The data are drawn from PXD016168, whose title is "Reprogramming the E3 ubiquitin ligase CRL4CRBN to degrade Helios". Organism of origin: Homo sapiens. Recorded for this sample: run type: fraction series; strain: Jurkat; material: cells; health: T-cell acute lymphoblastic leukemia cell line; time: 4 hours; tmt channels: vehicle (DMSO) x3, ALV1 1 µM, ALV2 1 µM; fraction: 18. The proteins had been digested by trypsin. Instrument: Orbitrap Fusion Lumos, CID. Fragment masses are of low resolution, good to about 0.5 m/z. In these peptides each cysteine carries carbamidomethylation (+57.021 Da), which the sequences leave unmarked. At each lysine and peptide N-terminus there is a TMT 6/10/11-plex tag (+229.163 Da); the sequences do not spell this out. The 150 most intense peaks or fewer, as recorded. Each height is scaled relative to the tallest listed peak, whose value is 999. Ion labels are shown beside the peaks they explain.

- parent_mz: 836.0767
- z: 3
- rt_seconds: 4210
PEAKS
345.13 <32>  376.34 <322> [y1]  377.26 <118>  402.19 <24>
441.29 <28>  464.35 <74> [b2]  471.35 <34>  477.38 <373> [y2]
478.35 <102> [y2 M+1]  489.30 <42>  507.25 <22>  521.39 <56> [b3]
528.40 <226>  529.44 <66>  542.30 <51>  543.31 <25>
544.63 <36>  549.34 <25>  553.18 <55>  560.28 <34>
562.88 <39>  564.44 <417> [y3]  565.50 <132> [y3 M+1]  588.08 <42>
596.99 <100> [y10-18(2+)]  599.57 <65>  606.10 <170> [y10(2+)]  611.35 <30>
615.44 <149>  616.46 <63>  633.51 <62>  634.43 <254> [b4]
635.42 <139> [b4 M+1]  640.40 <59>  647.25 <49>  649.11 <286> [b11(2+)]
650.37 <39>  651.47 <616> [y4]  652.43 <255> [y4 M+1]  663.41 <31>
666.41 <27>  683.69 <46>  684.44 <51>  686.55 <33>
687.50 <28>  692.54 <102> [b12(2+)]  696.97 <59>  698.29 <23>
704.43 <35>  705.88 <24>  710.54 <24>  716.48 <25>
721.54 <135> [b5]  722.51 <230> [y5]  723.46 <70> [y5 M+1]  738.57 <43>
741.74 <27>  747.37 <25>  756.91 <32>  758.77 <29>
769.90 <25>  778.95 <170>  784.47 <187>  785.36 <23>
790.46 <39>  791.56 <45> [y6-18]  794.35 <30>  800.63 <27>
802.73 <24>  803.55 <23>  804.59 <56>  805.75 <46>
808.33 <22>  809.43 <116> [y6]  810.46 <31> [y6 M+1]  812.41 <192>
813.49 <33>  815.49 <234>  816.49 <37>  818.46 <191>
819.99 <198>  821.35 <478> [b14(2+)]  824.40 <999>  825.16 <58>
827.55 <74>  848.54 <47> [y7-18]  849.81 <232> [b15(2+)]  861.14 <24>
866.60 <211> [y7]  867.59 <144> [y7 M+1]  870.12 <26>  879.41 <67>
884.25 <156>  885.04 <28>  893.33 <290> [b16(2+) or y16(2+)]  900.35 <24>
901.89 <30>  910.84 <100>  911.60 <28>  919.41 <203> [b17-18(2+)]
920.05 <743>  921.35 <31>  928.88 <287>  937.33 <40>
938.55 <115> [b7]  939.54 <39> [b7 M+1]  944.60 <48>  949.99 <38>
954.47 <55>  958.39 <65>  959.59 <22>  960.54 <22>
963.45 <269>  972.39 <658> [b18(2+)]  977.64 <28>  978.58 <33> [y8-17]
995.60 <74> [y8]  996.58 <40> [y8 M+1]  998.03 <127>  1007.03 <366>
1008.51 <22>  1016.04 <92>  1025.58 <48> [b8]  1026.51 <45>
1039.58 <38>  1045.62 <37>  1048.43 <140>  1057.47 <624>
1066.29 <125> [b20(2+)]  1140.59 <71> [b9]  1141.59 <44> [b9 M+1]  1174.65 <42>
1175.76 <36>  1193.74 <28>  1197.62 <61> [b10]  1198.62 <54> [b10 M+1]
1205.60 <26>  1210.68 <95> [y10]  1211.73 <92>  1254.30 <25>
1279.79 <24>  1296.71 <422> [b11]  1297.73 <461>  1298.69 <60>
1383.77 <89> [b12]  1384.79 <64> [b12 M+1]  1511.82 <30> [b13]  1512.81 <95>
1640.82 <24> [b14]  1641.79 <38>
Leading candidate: FSGISGCSDGVSQEGSASSTK (0.99)
Theoretical neutral mass: 2505.2059 Da | Mass error: +0.9 ppm | Share of listed intensity explained: 46% | Cleavages seen: 18 of 20 | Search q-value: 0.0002 | Protein match: Rapamycin-insensitive companion of mTOR (RICTOR, Q6R327) | Residues: 1570-1590 | Organism: Homo sapiens | Order not fixed by the main ion series: F1-S2, G6-C7